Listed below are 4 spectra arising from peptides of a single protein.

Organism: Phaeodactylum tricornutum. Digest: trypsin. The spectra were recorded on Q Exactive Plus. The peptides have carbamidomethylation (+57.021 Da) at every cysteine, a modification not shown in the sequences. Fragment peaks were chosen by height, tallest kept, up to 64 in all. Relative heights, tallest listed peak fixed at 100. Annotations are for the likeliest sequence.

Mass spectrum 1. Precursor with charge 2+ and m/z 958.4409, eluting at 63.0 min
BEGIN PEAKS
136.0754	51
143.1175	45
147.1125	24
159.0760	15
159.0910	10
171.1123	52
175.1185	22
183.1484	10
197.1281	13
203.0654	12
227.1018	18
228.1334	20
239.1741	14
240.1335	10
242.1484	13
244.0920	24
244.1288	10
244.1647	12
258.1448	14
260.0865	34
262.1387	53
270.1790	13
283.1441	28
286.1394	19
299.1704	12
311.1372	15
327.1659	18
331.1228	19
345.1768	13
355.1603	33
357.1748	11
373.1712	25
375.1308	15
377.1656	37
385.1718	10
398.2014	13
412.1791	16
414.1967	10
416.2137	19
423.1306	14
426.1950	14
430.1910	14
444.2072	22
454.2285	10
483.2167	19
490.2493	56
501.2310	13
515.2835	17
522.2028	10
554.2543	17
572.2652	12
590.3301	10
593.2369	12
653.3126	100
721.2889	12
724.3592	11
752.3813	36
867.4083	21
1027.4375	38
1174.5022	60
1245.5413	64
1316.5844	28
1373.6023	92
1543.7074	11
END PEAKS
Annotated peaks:
147.1125  y1+
262.1387  y2+
377.1656  y3+
490.2493  y4+
653.3126  y5+
752.3813  y6+
867.4083  y7+
1027.4375  y8+
1174.5022  y9+
1245.5413  y10+
1316.5844  y11+
1373.6023  y12+
1543.7074  y14+
171.1123  b2+
258.1448  b3+
373.1712  b4+
430.1910  b5+
244.1288  y2-H2O+
240.1335  b3-H2O+
355.1603  b4-H2O+
412.1791  b5-H2O+
724.3592  b9-H2O+
143.1175  a2+
345.1768  a4+
159.0760  int(AS)
203.0654  int(SD)
228.1334  int(GLG)
242.1484  int(LGA)
260.0865  int(SDG)
286.1394  int(DGL)
299.1704  int(GLGA)
331.1228  int(ASDG)
375.1308  int(CDV)
423.1306  int(FCD)
522.2028  int(FCDV)
136.0754  immonium Y
Proposed peptide: VASDGLGAAFCDVYLDDK (0.99)

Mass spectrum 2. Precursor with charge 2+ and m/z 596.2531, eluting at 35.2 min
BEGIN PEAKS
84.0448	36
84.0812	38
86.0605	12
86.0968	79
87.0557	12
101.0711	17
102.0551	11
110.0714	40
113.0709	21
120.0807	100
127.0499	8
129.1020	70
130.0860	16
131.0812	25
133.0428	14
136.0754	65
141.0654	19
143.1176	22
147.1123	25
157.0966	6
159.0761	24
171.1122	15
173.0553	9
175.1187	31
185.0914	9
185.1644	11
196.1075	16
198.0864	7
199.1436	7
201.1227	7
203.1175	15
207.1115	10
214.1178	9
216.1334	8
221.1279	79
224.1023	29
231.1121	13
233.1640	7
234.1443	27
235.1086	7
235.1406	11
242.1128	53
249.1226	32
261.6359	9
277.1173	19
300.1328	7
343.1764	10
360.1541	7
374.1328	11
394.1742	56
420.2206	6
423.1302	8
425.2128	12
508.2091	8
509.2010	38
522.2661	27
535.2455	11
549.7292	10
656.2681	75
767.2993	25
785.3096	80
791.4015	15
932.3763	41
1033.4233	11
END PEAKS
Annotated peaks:
147.1123  y1+
234.1443  y2+
394.1742  y3+
509.2010  y4+
656.2681  y5+
785.3096  y6+
932.3763  y7+
1033.4233  y8+
159.0761  b2+
129.1020  y1-H2O+
130.0860  y1-NH3+
216.1334  y2-H2O+
767.2993  y6-H2O+
508.2091  y8-H2O++
141.0654  b2-H2O+
242.1128  b3-H2O+
131.0812  a2+
221.1279  int(TF-CO)
231.1121  int(TF-H2O)
249.1226  int(TF)
277.1173  int(FE)
423.1302  int(FDC)
84.0448  immonium E-H2O
84.0812  immonium K-NH3
102.0551  immonium E
120.0807  immonium F
133.0428  immonium C(cam)
Proposed peptide: GTTFEFDCSK (0.99)

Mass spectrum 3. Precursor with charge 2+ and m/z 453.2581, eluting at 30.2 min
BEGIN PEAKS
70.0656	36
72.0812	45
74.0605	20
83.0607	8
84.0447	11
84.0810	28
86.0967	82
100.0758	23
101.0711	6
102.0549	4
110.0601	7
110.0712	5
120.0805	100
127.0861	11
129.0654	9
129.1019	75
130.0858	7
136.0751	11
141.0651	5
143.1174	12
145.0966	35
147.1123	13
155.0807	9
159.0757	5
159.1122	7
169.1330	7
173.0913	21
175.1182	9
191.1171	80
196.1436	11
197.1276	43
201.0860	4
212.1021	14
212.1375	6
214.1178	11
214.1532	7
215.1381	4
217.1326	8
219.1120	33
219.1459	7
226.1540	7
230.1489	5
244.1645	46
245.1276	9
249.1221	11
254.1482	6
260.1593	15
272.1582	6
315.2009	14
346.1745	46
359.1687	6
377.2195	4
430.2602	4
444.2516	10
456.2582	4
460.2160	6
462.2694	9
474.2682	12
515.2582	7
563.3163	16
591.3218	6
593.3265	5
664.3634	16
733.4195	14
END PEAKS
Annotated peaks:
147.1123  y1+
244.1645  y2+
315.2009  y3+
462.2694  y4+
563.3163  y5+
733.4195  y7+
173.0913  b2+
129.1019  y1-H2O+
130.0858  y1-NH3+
226.1540  y2-H2O+
155.0807  b2-H2O+
212.1021  b3-H2O+
145.0966  a2+
254.1482  int(TGI-H2O)
272.1582  int(TGI)
70.0656  immonium P
74.0605  immonium T
84.0810  immonium K-NH3
86.0967  immonium L/I
120.0805  immonium F
Proposed peptide: ATGITFAPK (0.99)

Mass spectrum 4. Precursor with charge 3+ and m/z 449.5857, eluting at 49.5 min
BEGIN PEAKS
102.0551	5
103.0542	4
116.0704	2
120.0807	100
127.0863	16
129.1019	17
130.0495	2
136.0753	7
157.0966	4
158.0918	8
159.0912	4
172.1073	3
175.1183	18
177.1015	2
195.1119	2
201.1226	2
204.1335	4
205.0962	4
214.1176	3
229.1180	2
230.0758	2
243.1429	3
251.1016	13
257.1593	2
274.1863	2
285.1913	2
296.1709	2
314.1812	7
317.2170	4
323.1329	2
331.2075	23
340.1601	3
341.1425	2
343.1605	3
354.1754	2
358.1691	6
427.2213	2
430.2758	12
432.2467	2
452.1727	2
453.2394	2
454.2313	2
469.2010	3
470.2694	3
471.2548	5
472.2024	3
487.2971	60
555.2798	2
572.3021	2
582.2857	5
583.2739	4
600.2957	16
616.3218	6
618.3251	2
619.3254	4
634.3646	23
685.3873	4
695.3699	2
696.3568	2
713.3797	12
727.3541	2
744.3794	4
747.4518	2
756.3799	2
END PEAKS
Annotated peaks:
175.1183  y1+
274.1863  y2+
331.2075  y3+
430.2758  y4+
487.2971  y5+
634.3646  y6+
747.4518  y7+
243.1429  b2+
358.1691  b3+
471.2548  b4+
600.2957  b5+
713.3797  b6+
158.0918  y1-NH3+
257.1593  y2-NH3+
314.1812  y3-NH3+
470.2694  y5-NH3+
340.1601  b3-H2O+
341.1425  b3-NH3+
453.2394  b4-H2O+
454.2313  b4-NH3+
582.2857  b5-H2O+
583.2739  b5-NH3+
695.3699  b6-H2O+
696.3568  b6-NH3+
572.3021  a5+
685.3873  a6+
129.1019  int(GV-CO)
157.0966  int(GV)
177.1015  int(FG-CO)
201.1226  int(DL-CO)
205.0962  int(FG)
214.1176  int(GVG)
229.1180  int(DL)
230.0758  int(ND)
343.1605  int(NDL)
472.2024  int(NDLE)
102.0551  immonium E
120.0807  immonium F
Proposed peptide: KNDLEIFGVGVR (0.99)

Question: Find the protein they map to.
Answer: Chalcone isomerase domain-containing protein (PTTT1_LOCUS25054, A0A8J9TMZ6).

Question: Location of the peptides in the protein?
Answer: ATGITFAPK (26-34), KNDLEIFGVGVR (35-46), GTTFEFDCSK (148-157), VASDGLGAAFCDVYLDDK (172-189).

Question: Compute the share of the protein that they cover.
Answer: Coverage: 49 of 206 residues, 24%.